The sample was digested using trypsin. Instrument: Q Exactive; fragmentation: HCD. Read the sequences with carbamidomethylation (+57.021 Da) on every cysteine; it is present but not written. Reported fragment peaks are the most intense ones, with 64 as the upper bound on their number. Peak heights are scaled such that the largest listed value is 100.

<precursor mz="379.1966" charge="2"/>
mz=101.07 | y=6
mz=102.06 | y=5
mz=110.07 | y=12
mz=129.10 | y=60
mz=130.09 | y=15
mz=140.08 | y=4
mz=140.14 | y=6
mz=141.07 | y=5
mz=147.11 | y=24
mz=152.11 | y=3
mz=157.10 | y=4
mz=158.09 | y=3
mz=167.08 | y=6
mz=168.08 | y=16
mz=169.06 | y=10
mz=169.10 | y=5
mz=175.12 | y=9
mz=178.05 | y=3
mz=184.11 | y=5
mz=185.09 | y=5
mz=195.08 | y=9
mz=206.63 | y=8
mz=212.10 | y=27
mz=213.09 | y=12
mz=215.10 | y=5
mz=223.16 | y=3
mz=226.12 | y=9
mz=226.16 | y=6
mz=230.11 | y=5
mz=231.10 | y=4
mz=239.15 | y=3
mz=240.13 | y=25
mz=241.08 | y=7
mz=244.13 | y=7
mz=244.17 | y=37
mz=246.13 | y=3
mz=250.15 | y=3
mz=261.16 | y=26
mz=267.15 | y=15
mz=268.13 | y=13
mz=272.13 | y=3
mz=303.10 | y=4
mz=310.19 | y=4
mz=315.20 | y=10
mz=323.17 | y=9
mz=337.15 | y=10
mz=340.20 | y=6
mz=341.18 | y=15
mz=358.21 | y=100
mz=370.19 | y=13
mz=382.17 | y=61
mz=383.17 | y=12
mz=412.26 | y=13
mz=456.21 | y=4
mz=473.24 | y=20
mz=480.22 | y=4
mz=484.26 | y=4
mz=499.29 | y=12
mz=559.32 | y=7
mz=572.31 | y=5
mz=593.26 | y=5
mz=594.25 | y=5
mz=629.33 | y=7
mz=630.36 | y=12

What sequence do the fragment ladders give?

The 2+ precursor ion, m/z 379.1966, has neutral mass 756.379 Da.

From the C-terminus, the y series, with water plus one proton (19.018) as its origin:
y1 147.11: +128.09 = K
y2 261.16: +114.05 = N
y3 358.21: +97.05 = P
y4 473.24: +115.03 = D
y5 572.31: +99.07 = V
y6 629.33: +57.02 = G
Spacing between the final y ion and MH+: 128.06 = Q

QGVDPNK, calculated mass 756.377 Da, is the peptide that was matched.

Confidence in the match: high
Peak annotations: 101.07 a1, 129.10 y1-H2O, 130.09 y1-NH3, 147.11 y1, 157.10 internal GV, 158.09 a2, 168.08 b2-H2O, 169.06 b2-NH3, 184.11 internal PN-CO, 185.09 internal DP-CO, 212.10 internal PN, 213.09 internal DP, 215.10 internal VD, 244.13 y2-NH3, 261.16 y2, 267.15 b3-H2O, 268.13 b3-NH3, 272.13 internal GVD, 340.20 y3-H2O, 341.18 y3-NH3, 358.21 y3, 370.19 prec-H2O²⁺, 382.17 b4-H2O, 456.21 y4-NH3, 473.24 y4, 572.31 y5, 593.26 b6-H2O, 594.25 b6-NH3, 629.33 y6